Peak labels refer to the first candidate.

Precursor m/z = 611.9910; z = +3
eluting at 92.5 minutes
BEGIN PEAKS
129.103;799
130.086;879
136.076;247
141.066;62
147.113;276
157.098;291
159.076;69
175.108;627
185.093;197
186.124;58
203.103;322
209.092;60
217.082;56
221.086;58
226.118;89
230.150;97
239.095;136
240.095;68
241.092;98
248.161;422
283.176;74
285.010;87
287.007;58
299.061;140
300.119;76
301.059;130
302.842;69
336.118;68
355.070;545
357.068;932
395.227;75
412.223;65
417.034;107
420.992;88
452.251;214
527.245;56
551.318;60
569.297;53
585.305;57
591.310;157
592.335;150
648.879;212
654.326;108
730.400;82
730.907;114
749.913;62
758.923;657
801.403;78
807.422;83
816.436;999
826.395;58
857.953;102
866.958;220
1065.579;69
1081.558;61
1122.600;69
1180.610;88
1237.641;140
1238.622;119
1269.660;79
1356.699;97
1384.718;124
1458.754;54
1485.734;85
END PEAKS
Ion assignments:
129.103,y1-18
130.086,y1-17
136.076,imm(Y)
147.113,y1
157.098,internal VG
175.108,a2
185.093,b2-18
203.103,b2
217.082,internal TD
230.150,y2-18
248.161,y2
300.119,b3-18
336.118,internal DGY
395.227,y3
452.251,y4
551.318,y5
592.335,y10^2
648.879,y11^2
654.326,y6
749.913,y13-18^2
758.923,y13^2
801.403,y7
807.422,y14-18^2
816.436,y14^2
857.953,y15-18^2
866.958,y15^2
First choice: TTDGYLLRLFCVGFTK (99%)
PTMs: none; Mass error: +0.9 ppm; Cleavages seen: 12 of 15; Observed mass: 1832.951 Da

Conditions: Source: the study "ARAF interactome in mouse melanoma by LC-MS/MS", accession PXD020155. Source species: Mus musculus. NP40 lysis; anti-ARAF immunoprecipitation with protein-A magnetic beads; on-bead trypsin/LysC digestion; C18 StageTip desalting; nanoLC on a 50 cm C18 column; Q Exactive HF-X, data-dependent top-20 HCD, label-free. Sample conditions: strain: NRAS-mutated mouse melanoma cells; material: cultured melanoma cells; medium: HAM F-12 with 10% fetal bovine serum; extract: anti-ARAF immunoprecipitation, on-bead tryptic digest. The peptides result from digestion with trypsin. Instrument = Q Exactive HF-X; fragmentation = HCD.